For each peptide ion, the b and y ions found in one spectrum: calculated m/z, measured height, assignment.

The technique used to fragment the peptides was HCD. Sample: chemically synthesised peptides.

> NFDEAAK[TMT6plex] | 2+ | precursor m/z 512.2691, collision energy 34
BEGIN PEAKS
    [262.119,460] b2
    [376.276,640] y1
    [377.146,230] b3
    [447.313,1000] y2
    [518.350,760] y3
    [647.393,500] y4
    [762.419,870] y5
END PEAKS

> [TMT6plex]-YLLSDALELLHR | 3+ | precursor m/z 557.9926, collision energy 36
BEGIN PEAKS
    [156.593,30] y2^2
    [175.119,330] y1
    [213.135,30] y3^2
    [269.677,50] y4^2
    [312.178,310] y2
    [334.198,50] y5^2
    [390.740,100] y6^2
    [393.234,190] b1
    [425.262,490] y3
    [426.259,140] y7^2
    [483.772,10] y8^2
    [506.318,680] b2
    [527.288,20] y9^2
    [538.346,700] y4
    [619.402,390] b3
    [667.389,1000] y5
    [706.434,120] b4
    [780.473,310] y6
    [821.461,900] b5
    [851.510,90] y7
    [892.498,640] b6
    [966.537,60] y8
    [1005.582,80] b7
    [1053.569,50] y9
    [1134.624,80] b8
    [1247.708,20] b9
END PEAKS

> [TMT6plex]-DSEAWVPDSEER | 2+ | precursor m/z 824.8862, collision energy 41
BEGIN PEAKS
    [175.119,630] y1
    [304.162,560] y2
    [345.197,340] b1
    [432.229,170] b2
    [433.204,30] y3
    [520.236,860] y4
    [561.272,710] b3
    [632.309,1000] b4
    [635.263,40] y5
    [732.316,270] y6
    [818.388,460] b5
    [831.384,80] y7
    [917.457,130] b6
    [1017.464,60] y8
    [1088.501,90] y9
    [1129.536,20] b8
    [1217.543,20] y10
    [1304.575,120] y11
END PEAKS

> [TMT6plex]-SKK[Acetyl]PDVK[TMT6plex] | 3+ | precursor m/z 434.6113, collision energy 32
BEGIN PEAKS
    [308.205,660] b3^2
    [344.216,580] y4^2
    [376.276,560] y1
    [414.245,20] b5^2
    [429.268,100] y5^2
    [445.297,770] b2
    [463.779,30] b6^2
    [475.344,540] y2
    [590.371,370] y3
    [615.403,500] b3
    [687.424,1000] y4
END PEAKS

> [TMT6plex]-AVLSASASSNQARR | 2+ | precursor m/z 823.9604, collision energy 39
BEGIN PEAKS
    [175.119,1000] y1
    [301.207,530] b1
    [400.276,540] b2
    [513.360,330] b3
    [567.784,30] y11^2
    [600.392,210] b4
    [671.429,140] b5
    [736.905,350] b13^2
    [758.461,110] b6
    [829.498,90] b7
    [916.530,80] b8
    [1047.529,40] y10
    [1134.561,80] y11
    [1245.664,30] b11
    [1247.645,60] y12
    [1316.701,30] b12
    [1346.714,40] y13
    [1472.802,160] b13
END PEAKS